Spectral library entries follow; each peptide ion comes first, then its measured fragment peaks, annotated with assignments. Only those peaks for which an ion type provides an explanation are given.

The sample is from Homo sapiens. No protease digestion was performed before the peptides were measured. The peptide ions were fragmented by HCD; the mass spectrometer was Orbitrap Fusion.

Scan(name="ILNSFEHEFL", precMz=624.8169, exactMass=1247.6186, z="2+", data=[(110.071, 39, "Imm-H"), (120.081, 34, "Imm-F"), (132.102, 15, "y1"), (199.181, 94, "a2"), (227.176, 53, "b2"), (239.114, 10, "int(EH-CO)"), (249.098, 20, "int(EH-H2O)"), (267.109, 31, "int(EH)"), (279.170, 7, "y2"), (341.218, 9, "b3"), (396.167, 8, "int(FEH-H2O)"), (414.178, 12, "int(FEH)"), (543.221, 10, "int(FEHE)"), (545.272, 39, "y4"), (559.270, 27, "b9 2+"), (615.812, 15, "parent-H2O 2+"), (674.314, 10, "y5"), (821.381, 13, "y6"), (908.414, 27, "y7"), (970.461, 12, "b8"), (1004.448, 10, "y8-H2O"), (1005.436, 11, "y8-NH3"), (1022.456, 100, "y8"), (1117.533, 19, "b9"), (1135.540, 20, "y9")])
Conf.: 99%

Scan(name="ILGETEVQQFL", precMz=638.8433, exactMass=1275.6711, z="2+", data=[(101.071, 14, "Imm-Q"), (120.081, 100, "Imm-F"), (132.102, 17, "y1"), (187.071, 5, "int(GE)"), (199.180, 20, "a2"), (227.176, 10, "b2"), (228.134, 6, "int(VQ)"), (231.098, 7, "int(ET)"), (257.125, 5, "int(QQ)"), (270.109, 7, "int(GET-H2O)"), (279.171, 39, "y2"), (288.119, 5, "int(GET)"), (300.156, 7, "int(LGE)"), (389.219, 6, "y3-H2O"), (407.229, 11, "y3"), (413.240, 7, "b4"), (535.288, 12, "y4"), (630.336, 5, "parent-NH3 2+"), (634.355, 7, "y5"), (643.330, 17, "b6"), (742.398, 24, "b7"), (870.458, 19, "b8"), (998.515, 53, "b9"), (1145.582, 10, "b10"), (1146.587, 12, "b10 iso1")])
Conf.: 99%

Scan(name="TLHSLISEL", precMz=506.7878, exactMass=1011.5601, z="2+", data=[(84.044, 16, "Imm-E-H2O"), (86.096, 100, "Imm-L/I"), (102.055, 11, "Imm-E"), (110.071, 18, "Imm-H"), (132.102, 38, "y1"), (173.128, 16, "int(SL-CO)"), (187.144, 30, "a2"), (197.128, 9, "b2-H2O"), (201.123, 10, "int(SL)"), (215.139, 10, "b2"), (217.082, 11, "int(SE)"), (243.134, 21, "y2-H2O"), (352.198, 9, "b3"), (439.230, 6, "b4"), (441.240, 6, "b8 2+"), (497.786, 6, "parent-H2O 2+"), (534.305, 7, "b5-H2O"), (552.315, 9, "b5"), (665.399, 15, "b6"), (752.430, 7, "b7"), (863.464, 10, "b8-H2O"), (881.474, 17, "b8")])
Conf.: 99%

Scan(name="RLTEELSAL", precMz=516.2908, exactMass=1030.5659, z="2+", data=[(84.044, 5, "Imm-E-H2O"), (86.096, 100, "Imm-L/I"), (102.055, 5, "Imm-E"), (131.081, 9, "int(SA-CO)"), (132.102, 60, "y1"), (159.076, 13, "int(SA)"), (203.139, 37, "y2"), (290.171, 10, "y3"), (406.220, 22, "b7-H2O 2+"), (415.225, 12, "b7 2+"), (441.738, 53, "b8-H2O 2+"), (450.743, 12, "b8 2+"), (472.288, 4, "a4"), (500.283, 22, "b4"), (507.286, 25, "parent-H2O 2+"), (601.331, 22, "a5"), (611.315, 5, "b5-H2O"), (612.301, 6, "b5-NH3"), (629.326, 65, "b5"), (714.415, 13, "a6"), (742.409, 42, "b6"), (801.446, 14, "a7"), (811.431, 54, "b7-H2O"), (829.441, 64, "b7"), (872.484, 22, "a8"), (900.478, 73, "b8")])
Conf.: 99%